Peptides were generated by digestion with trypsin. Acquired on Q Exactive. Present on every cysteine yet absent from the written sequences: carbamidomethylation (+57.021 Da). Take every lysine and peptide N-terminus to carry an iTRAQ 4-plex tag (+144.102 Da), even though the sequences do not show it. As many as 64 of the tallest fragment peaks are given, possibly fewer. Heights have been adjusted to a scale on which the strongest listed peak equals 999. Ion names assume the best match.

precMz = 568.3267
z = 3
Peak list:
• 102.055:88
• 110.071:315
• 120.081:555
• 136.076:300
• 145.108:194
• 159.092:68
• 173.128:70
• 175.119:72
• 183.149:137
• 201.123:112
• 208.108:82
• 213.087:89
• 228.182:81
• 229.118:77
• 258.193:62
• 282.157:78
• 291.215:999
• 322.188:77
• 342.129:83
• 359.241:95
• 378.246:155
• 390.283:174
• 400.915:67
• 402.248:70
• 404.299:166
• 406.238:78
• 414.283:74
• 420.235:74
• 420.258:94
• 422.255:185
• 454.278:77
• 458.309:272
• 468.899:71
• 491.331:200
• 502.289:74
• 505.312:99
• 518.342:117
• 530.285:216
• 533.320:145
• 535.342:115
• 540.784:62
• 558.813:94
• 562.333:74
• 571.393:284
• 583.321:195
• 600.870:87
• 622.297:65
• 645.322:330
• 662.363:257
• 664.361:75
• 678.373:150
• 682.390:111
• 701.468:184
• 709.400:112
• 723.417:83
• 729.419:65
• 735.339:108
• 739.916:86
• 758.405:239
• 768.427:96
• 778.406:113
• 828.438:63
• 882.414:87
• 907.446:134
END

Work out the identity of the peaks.
102.06 = imm(E) | 145.11 = cleaved tag | 258.19 = b1 | 291.22 = y1 | 342.13 = internal PDE | 359.24 = b2 | 404.30 = y2 | 458.31 = b3 | 518.34 = y3 | 571.39 = b4 | 664.36 = y10-NH3++ | 678.37 = y4

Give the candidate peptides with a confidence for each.
1. LTVLPDELCNLK [99%]

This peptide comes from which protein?
Leucine-rich repeat-containing protein 57 (Lrrc57, Q9D1G5), residues 74 to 85.

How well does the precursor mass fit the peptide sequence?
The calculated m/z is 568.3266, so the error is +0.2 ppm.

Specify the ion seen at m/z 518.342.
At m/z 518.342: y3, corresponding to the last 3 residues (NLK), charge 1+.

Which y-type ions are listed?
y1, y2, y3 and y4.